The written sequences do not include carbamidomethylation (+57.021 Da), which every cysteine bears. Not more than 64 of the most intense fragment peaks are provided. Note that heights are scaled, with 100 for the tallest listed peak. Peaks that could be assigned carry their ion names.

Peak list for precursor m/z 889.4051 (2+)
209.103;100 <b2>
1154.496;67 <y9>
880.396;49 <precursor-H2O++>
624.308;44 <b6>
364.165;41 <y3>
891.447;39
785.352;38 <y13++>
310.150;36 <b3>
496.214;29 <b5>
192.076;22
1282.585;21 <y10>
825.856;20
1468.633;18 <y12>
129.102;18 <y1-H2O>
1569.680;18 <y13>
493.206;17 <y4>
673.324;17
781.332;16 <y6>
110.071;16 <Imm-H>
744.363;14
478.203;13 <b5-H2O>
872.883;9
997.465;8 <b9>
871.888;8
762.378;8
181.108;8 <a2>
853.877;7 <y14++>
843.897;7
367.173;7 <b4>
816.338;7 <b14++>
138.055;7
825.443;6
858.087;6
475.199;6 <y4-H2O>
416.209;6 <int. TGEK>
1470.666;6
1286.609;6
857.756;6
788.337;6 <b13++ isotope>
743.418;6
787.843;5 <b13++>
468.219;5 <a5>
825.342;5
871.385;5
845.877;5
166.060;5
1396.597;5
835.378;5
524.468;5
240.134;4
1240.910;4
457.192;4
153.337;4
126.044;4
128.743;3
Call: AHTGEKPFECKECGK
Conf.: confident
Other possibilities: none
Modifications: only the fixed ones
Chemical formula: C74H116N22O25S2
Intensity explained: 71%

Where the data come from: Taxonomy: Homo sapiens. The sample: extract: whole proteome; method: triplex SILAC (light/medium/heavy), basic reversed-phase fractionation, Q Exactive; silac mix: light lenalidomide 1 uM, medium lenalidomide 10 uM, heavy DMSO; fraction: 09. The peptides result from digestion with trypsin. Fragmentation = HCD.